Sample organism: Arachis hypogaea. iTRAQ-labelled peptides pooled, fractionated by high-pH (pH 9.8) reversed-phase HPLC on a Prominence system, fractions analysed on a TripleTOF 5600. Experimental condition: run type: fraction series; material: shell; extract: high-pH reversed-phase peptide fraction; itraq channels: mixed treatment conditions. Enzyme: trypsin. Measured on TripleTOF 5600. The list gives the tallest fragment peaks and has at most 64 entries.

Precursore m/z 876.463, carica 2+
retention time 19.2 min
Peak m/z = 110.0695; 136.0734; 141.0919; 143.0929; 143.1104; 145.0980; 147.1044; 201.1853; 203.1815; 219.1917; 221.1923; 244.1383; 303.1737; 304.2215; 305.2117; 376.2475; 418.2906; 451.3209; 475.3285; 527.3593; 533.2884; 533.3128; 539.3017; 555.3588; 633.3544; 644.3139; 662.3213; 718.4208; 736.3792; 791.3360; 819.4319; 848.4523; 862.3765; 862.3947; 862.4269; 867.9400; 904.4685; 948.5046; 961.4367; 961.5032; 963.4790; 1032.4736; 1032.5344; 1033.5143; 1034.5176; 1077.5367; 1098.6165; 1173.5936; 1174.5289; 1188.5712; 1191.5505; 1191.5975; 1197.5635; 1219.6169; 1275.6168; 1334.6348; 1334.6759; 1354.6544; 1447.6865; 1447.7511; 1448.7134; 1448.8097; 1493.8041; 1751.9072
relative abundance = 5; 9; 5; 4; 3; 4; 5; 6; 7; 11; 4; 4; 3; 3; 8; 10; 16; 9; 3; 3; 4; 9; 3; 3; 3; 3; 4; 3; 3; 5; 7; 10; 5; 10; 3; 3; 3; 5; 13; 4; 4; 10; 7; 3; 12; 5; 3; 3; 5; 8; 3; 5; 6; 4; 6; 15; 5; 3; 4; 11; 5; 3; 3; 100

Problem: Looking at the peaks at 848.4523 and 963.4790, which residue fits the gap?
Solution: A difference of 115.0267 is observed; it matches aspartate (D), residue mass 115.0269.

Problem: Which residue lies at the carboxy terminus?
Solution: That is arginine (R).

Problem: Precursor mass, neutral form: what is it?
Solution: Result 1750.911 Da; calc: (m/z − 1.00728) × 2.

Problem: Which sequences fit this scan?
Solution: (itraq8)-LHYADLSDASSLR
Posterior probability: 99%

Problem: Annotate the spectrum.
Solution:
  110.0695 imm. H
  136.0734 imm. Y
  305.2117 intact tag
  418.2906 b1
  527.3593 a2
  533.3128 y5
  555.3588 b2
  718.4208 b3
  848.4523 y8
  867.9400 precursor-NH3++
  904.4685 b5
  963.4790 y9
  1034.5176 y10
  1197.5635 y11
  1219.6169 b8
  1334.6348 y12

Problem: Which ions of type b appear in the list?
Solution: b1, b2, b3, b5 and b8.

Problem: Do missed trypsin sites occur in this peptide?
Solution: Zero missed sites.

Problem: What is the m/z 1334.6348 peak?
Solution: The ion y12 accounts for m/z 1334.6348: the last 12 residues (HYADLSDASSLR), charge 1+.